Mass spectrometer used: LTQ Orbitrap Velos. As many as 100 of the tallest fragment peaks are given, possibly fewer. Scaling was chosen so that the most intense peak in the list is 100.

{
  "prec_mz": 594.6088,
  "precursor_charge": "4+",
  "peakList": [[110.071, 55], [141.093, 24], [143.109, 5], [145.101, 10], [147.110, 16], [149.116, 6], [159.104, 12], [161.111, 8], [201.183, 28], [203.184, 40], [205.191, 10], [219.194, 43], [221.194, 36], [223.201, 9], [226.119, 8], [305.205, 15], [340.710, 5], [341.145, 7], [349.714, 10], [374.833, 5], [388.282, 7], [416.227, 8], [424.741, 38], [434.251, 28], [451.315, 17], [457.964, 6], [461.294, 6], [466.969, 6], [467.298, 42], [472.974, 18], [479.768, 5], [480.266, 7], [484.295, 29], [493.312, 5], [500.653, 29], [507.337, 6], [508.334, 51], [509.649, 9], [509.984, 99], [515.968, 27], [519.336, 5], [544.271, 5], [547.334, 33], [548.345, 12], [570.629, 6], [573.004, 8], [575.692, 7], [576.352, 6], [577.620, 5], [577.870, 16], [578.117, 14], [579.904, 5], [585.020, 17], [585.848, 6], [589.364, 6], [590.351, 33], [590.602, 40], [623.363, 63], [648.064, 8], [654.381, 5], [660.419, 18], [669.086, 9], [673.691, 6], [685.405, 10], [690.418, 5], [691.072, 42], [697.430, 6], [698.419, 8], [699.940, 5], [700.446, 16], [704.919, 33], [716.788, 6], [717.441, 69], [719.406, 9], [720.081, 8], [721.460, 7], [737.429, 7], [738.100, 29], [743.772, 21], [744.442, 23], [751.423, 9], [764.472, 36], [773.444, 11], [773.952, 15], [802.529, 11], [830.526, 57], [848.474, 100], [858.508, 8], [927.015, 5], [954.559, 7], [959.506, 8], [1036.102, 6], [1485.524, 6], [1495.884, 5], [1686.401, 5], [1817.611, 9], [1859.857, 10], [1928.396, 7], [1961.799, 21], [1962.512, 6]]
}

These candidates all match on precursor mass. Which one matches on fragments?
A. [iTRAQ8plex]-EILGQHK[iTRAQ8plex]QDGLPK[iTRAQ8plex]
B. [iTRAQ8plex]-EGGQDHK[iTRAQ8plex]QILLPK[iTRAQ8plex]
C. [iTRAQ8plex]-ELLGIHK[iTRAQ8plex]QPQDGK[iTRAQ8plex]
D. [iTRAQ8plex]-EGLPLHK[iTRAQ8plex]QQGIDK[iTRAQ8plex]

C; [iTRAQ8plex]-ELLGIHK[iTRAQ8plex]QPQDGK[iTRAQ8plex]. Count of matched b and y ions: 8 for A, 4 for B, 22 for C and 4 for D.

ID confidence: 99%
Peak annotations: 451.32 y1, 508.33 y2, 623.36 y3, 751.42 y4, 848.47 y5, 424.74 y5++, 704.92 y7++, 773.44 y8++, 515.97 y8+++, 858.51 y10++, 648.06 y12+++, 434.25 b1, 547.33 b2, 660.42 b3, 717.44 b4, 830.53 b5, 484.30 b6++, 700.45 b7++, 467.30 b7+++, 764.47 b8++, 509.98 b8+++, 585.02 b10+++, 416.23 y5-NH3++, 959.51 y6-NH3, 479.77 y6-H2O++, 519.34 a2, 802.53 a5, 590.35 parent-NH3++++, 226.12 int QP, 341.15 int PQD, 698.42 int HK[iTRAQ8plex]Q, 110.07 imm. H, 548.35 b2 13C, 590.60 parent-NH3++++ 13C, 773.95 y8++ 13C